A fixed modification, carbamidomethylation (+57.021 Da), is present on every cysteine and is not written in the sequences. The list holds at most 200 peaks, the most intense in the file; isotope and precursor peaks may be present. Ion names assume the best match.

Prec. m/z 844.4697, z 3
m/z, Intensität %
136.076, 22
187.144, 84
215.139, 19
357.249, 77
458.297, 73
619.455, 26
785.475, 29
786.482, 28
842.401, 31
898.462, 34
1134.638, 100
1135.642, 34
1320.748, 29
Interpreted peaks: y3 +PLK 357.249; y4 +T 458.297; y7 +DVI 785.475; y10 +YSV 1134.638; y12 +SV 1320.748; b2 +TI 215.139; a2 187.144; imm. Y 136.076; y7 isotope 786.482; y10 isotope 1135.642
Assignment: TIPALGLSTSGNVSVYSVDVITPLK
Conf.: good
Could also be: nothing close
Modified residues: none
Molecular formula: C114H191N27O37
Matched intensity: 84%
Bonds covered: 6 of 24
Protein: Titin (Ttn, A2ASS6)
Position in protein: 2434-2458
Protein's organism: Mus musculus
Observed mass: 2530.387 Da
Cleavage: one end was not made by the enzyme

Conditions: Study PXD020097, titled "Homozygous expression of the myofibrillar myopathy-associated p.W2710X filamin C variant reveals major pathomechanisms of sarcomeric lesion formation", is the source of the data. In terms of species, the sample is from Mus musculus. Sample details: material: soleus muscle fiber sarcoplasm, laser-microdissected; extract: tryptic digest. Protein cleavage by trypsin. Recorded on Q Exactive.